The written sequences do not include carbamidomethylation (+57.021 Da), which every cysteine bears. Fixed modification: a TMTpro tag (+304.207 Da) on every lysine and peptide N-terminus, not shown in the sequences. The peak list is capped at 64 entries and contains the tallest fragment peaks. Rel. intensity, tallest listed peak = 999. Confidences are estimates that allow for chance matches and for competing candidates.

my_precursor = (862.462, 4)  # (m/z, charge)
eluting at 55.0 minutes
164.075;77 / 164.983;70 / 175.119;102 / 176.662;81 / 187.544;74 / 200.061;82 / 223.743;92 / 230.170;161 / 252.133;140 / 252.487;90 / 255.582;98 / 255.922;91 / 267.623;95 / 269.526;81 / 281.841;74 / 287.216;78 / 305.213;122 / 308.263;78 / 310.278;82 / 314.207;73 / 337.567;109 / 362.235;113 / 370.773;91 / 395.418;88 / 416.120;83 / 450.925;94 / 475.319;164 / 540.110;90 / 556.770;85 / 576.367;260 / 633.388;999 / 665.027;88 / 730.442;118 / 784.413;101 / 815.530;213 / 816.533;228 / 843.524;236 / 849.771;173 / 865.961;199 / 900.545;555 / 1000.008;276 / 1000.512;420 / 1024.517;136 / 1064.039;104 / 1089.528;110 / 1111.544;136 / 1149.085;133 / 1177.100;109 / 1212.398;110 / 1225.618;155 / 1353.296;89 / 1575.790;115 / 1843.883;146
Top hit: GLTGPIGPPGPAGAPGDKGESGPSGPAGPTGAR picked at isotope +1
Certainty: fairly high, 90%
Modified residues: only the fixed ones
Elemental formula: C137[13C]14H243N39[15N]4O48
Calculated monoisotopic mass: 3444.8247 Da
Share of listed intensity explained: 54%
Cleavages seen: 12 of 32
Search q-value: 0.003
Protein: Collagen alpha-1(I) chain (COL1A1, P02452)
Protein's organism: Homo sapiens
Measured neutral mass: 3445.819 Da (M+1 peak)
Stretches of unproven order: P8-A12, G13-A14, P15-E20, G22-A32
Assigned peaks: {"175.12": "y1", "252.13": "int(GPP)", "305.21": "tag ion", "362.24": "b1", "475.32": "b2", "576.37": "b3", "633.39": "b4", "730.44": "b5", "815.53": "a6", "816.53": "a6 isotope", "843.52": "b6", "900.55": "b7", "1000.01": "y19 2+", "1000.51": "y19 2+ isotope", "1024.52": "y12", "1064.04": "y21 2+", "1111.54": "y13"}

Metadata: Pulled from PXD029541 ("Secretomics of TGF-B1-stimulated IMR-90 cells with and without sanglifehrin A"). Sample origin: Homo sapiens. Recorded for this sample: strain: IMR-90; material: lung fibroblast culture supernatant (secretome); method: TMT multiplexed, Orbitrap Fusion Lumos; extract: tryptic peptides. The protease here was trypsin.